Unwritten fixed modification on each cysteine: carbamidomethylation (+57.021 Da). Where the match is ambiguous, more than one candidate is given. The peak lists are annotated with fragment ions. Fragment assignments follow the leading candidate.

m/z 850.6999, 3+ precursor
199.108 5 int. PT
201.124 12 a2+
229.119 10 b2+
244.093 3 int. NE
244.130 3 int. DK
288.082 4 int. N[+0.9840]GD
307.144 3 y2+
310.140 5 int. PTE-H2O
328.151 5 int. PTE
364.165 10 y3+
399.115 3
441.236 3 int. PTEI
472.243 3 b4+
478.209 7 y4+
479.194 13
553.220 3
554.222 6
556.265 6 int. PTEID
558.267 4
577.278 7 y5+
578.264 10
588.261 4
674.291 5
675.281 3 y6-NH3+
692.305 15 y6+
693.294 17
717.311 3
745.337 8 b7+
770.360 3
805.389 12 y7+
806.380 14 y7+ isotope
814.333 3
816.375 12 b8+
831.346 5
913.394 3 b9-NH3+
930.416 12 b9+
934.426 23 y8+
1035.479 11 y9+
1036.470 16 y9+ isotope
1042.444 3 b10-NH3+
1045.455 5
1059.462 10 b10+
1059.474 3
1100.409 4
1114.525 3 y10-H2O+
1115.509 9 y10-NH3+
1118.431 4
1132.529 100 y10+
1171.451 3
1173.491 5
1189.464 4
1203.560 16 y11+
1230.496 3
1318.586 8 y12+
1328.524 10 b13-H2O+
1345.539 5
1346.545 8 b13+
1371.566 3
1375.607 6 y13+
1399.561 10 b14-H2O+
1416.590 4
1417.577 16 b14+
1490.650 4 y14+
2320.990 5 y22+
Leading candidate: VEDKSDAANEN[+0.9840]GDAPTEIDVNGCK selected as M+1 (0.90)
PTMs: deamidation on N11
Elemental formula: C101H161N29O46S
Calculated mass: 2548.0871 Da
Source protein: Conserved repeat domain protein (Fjoh_3952, A5FCV7)
Species: Flavobacterium johnsoniae
Observed mass: 2549.078 Da (M+1 peak)
Order not shown by the fragments: V1-E2, D3-K4, S5-A7, C23-K24

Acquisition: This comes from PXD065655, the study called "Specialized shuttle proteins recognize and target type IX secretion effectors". The origin of the sample is Flavobacterium johnsoniae. The sample: strain: CJ1827 (streptomycin-resistant derivative of ATCC 17061); material: cell lysate; medium: Casitone Yeast Extract (CYE); extract: anti-GFP co-immunoprecipitation after DSSO cross-linking. The proteins had been digested by trypsin. The measurements were made on Q Exactive Plus. Note that fragments of known charge are reported as if singly charged.